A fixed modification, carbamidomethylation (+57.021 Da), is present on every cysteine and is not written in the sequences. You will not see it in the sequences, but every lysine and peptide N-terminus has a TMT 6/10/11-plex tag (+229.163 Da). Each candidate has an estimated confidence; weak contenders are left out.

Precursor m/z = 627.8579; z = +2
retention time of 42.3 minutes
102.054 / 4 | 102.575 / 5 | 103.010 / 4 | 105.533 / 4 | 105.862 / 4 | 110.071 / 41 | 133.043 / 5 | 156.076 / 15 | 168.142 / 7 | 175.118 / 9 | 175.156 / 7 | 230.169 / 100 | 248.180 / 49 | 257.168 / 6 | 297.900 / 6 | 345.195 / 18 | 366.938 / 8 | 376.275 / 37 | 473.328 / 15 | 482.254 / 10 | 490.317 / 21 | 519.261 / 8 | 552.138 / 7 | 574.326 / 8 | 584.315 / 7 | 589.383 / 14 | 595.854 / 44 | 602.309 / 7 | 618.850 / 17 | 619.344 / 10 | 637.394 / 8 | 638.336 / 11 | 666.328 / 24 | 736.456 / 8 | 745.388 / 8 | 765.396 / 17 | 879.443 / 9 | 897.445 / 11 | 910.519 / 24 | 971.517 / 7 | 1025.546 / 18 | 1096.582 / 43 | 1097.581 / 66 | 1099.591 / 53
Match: DSSFVNK [99%]
Monoisotopic mass: 1253.7021 Da; Share of listed intensity explained: 39%; Backbone bonds with an ion: 5 of 6; Source protein: MACPF domain-containing protein (C8A, A0ABI8A625); Taxon: Felis catus; Stretches of unproven order: none
Matched peaks:
tag ion	230.169
b1	345.195
y1	376.275
y2	490.317
b3	519.261
y3	589.383
precursor-H2O++	618.850
precursor-NH3++	619.344
a4	638.336
b4	666.328
y4	736.456
b5	765.396
b6	879.443
y6	910.519

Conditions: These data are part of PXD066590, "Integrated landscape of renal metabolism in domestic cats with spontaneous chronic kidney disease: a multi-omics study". The sample material stems from Felis catus. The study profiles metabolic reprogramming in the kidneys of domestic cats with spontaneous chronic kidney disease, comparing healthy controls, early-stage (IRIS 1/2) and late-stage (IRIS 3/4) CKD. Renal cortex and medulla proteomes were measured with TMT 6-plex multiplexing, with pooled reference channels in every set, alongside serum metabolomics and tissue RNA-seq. Sample conditions: material: kidney cortex. Peptides were generated by digestion with trypsin. Spectrometer: Orbitrap Fusion Lumos.